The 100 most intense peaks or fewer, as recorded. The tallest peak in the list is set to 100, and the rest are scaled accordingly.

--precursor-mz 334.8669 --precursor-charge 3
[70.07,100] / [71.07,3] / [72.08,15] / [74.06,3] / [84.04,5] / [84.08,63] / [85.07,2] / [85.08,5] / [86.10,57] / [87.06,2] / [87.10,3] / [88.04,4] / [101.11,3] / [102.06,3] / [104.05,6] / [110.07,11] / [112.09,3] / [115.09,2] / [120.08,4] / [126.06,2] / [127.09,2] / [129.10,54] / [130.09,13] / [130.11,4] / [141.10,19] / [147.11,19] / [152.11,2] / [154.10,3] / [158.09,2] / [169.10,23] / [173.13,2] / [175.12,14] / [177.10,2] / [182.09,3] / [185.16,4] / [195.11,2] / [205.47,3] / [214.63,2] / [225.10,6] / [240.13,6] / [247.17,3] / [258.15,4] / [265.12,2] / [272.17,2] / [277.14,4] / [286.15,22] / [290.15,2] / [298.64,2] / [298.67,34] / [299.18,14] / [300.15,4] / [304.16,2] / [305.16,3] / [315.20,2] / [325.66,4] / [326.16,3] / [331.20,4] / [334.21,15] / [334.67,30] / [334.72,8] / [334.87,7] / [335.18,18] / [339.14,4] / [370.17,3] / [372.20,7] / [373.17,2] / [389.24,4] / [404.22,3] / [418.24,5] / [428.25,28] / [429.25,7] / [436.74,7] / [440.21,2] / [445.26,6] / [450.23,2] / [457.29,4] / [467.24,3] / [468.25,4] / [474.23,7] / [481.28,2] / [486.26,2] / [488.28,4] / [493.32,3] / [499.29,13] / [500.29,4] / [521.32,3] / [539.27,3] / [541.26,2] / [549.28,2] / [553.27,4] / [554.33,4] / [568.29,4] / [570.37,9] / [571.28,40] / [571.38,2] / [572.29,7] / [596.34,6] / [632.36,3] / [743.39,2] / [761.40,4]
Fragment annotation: 147.11 = y1, 74.06 = y1²⁺, 389.24 = y3, 632.36 = y5, 761.40 = y6, 445.26 = y7²⁺, 486.26 = b4, 129.10 = y1-H2O, 130.09 = y1-NH3, 258.15 = y2-H2O, 743.39 = y6-H2O, 372.20 = y6-H2O²⁺, 436.74 = y7-NH3²⁺, 468.25 = b4-H2O, 596.34 = b5-H2O, 298.67 = b5-H2O²⁺, 334.87 = p³⁺, 373.17 = internal-KED, 84.04 = immonium E-H2O, 84.08 = immonium K-NH3, 86.10 = immonium L/I, 88.04 = immonium D, 101.11 = immonium K, 102.06 = immonium E, 85.08 = immonium K-NH3 isotope, 87.10 = immonium L/I isotope, 130.11 = y1-H2O isotope, 299.18 = b5-H2O²⁺ isotope
Peptide: LKEDKLEK
Reliability: confident
Mods: none; Formula: C44H79N11O15; Cleavages seen: 6 of 7; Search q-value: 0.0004; Precursor neutral mass: 1001.579 Da

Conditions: The sample was obtained from Homo sapiens. Sample details: material: anti-Flag immunoprecipitate from whole-cell lysate; extract: Flag affinity pull-down, SDS-PAGE gel bands. The protease used was trypsin. Tandem mass spectra were obtained on Q Exactive HF by means of HCD fragmentation.